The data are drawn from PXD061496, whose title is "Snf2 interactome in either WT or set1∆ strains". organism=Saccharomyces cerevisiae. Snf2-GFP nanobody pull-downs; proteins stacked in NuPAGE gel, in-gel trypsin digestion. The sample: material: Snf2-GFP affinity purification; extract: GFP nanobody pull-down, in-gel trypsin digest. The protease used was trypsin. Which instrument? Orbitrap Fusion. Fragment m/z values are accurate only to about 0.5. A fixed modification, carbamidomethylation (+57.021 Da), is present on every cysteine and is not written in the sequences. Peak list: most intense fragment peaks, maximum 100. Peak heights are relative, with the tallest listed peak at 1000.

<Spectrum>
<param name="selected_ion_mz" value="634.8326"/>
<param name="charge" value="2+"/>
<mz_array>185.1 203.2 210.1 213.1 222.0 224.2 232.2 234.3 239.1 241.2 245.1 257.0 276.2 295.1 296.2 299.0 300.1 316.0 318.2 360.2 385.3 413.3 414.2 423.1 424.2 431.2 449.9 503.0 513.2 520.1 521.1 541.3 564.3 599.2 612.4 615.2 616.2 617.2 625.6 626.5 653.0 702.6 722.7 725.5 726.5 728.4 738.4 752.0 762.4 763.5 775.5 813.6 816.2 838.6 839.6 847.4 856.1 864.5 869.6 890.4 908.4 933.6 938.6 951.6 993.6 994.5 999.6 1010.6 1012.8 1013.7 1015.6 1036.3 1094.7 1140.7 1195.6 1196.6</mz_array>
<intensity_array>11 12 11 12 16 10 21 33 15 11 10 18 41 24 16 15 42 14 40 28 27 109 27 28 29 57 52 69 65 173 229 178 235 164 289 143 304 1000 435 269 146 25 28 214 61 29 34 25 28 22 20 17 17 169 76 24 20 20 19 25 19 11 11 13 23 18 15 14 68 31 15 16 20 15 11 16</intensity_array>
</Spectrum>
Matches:
  NAQETALKHT[+27.9949]K (prob. 0.55)
  NAQETALKHTK[+27.9949] (prob. 0.30)
Protein match: Enhancer of translation termination 1 (ETT1, Q08421)
Protein positions: 331-341
Species: Saccharomyces cerevisiae
Measured neutral mass: 1267.651 Da
Matched peaks (best match): y2 276.2, y3 413.3, y3 isotope 414.2, y4 541.3, b6 615.2, precursor-H2O^2+ 625.6, y6 725.5, y6 isotope 726.5, b7 728.4, b8-H2O 838.6, b9 993.6, b9 isotope 994.5, a10 1094.7